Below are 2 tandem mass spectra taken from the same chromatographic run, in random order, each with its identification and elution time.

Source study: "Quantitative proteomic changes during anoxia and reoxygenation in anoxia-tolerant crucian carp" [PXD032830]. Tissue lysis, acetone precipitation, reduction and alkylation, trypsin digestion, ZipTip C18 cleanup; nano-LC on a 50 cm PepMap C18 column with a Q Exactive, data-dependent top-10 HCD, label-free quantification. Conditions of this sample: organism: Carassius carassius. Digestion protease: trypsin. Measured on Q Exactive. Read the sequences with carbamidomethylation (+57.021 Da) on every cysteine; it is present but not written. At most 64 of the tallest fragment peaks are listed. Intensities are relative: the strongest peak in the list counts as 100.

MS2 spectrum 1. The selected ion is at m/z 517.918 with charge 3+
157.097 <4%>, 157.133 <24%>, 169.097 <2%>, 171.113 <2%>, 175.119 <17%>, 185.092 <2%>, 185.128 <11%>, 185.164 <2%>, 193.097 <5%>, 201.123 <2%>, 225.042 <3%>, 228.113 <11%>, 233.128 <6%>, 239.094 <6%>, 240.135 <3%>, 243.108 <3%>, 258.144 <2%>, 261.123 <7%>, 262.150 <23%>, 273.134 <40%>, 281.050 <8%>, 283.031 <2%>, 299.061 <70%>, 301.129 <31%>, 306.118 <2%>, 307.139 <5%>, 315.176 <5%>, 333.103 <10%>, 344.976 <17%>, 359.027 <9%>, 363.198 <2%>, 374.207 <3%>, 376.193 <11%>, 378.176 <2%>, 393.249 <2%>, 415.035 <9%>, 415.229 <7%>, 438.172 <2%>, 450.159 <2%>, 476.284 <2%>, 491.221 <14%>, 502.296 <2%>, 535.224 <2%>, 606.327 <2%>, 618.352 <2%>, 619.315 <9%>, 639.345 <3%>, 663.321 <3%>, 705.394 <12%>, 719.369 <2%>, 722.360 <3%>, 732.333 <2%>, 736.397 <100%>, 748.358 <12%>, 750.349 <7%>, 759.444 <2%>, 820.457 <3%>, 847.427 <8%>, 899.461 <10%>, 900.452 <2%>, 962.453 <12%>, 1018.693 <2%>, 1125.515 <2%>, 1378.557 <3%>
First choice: ALAGGGYDVEKN[Deamidated]NSR
Est. probability: 85%
Runners-up: ALAGGGYDVEKNN[Deamidated]SR (10%)
Annotation, assuming the first: 157.133 [a2], 262.150 [y2], 175.119 [y1], 491.221 [y4], 748.358 [y6], 962.453 [y8], 376.193 [y3], 185.128 [b2], 619.315 [y5], 847.427 [y7], 243.108 [internal-AGGG], 1125.515 [y9]
tR = 19.8 min

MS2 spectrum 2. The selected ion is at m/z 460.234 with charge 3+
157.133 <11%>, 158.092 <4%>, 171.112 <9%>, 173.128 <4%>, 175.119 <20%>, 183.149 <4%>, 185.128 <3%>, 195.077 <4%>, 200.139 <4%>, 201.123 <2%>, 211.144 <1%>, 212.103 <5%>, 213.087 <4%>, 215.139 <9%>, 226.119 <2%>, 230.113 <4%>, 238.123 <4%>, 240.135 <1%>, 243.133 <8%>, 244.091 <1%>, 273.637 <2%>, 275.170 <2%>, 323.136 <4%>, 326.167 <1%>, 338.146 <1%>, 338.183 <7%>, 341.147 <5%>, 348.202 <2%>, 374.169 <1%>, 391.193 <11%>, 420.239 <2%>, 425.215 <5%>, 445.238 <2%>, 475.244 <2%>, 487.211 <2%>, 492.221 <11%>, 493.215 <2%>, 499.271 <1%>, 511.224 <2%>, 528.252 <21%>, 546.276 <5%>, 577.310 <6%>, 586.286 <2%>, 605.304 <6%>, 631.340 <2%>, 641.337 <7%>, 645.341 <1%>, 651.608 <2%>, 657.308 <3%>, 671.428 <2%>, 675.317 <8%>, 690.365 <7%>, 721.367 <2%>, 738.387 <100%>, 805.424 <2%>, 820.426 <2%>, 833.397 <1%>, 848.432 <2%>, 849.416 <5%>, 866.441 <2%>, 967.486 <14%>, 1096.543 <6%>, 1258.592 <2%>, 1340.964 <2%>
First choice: YGRDIVEAHYR
Est. probability: 99%
Annotation: 175.119 [y1], 492.221 [b4], 675.317 [y5], 338.183 [y2], 577.310 [a5], 605.304 [b5], 546.276 [y4], 158.092 [y1-NH3], 238.123 [y3^2], 657.308 [y5-H2O], 475.244 [y3], 273.637 [y4^2]
tR = 21.7 min